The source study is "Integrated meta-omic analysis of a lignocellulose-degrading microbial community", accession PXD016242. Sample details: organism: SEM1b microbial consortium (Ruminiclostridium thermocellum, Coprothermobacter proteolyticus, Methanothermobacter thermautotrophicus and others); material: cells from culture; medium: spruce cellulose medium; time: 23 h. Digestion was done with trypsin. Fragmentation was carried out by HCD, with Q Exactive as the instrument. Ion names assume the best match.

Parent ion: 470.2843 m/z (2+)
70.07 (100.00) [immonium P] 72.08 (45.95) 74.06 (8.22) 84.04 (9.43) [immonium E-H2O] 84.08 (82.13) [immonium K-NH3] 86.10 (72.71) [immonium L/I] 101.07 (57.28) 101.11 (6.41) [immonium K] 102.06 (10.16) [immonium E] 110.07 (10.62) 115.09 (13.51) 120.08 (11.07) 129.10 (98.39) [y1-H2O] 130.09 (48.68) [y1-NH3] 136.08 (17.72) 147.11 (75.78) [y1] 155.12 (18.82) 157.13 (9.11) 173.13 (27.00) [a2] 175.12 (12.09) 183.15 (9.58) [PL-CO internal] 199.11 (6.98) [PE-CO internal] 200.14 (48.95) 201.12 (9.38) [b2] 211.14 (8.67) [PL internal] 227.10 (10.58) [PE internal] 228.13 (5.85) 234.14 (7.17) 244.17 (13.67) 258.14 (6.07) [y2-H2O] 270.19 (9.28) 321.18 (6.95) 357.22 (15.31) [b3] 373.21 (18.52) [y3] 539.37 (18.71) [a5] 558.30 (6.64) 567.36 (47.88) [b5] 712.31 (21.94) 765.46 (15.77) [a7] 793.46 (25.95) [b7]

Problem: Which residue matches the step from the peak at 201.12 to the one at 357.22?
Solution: For a gap of 156.10, the match is arginine (R), with residue mass 156.10.

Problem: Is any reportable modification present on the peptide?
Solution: None to report.

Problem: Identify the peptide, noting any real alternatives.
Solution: SLRPLPEK
Chance of being right: 0.95

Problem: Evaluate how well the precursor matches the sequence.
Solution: The m/z should be 470.2847 in theory, so the error is -0.9 ppm.

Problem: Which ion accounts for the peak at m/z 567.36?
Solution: At m/z 567.36: b5, corresponding to the first 5 residues (SLRPL), charge 1+.

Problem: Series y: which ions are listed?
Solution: y1 and y3.

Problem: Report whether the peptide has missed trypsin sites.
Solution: None.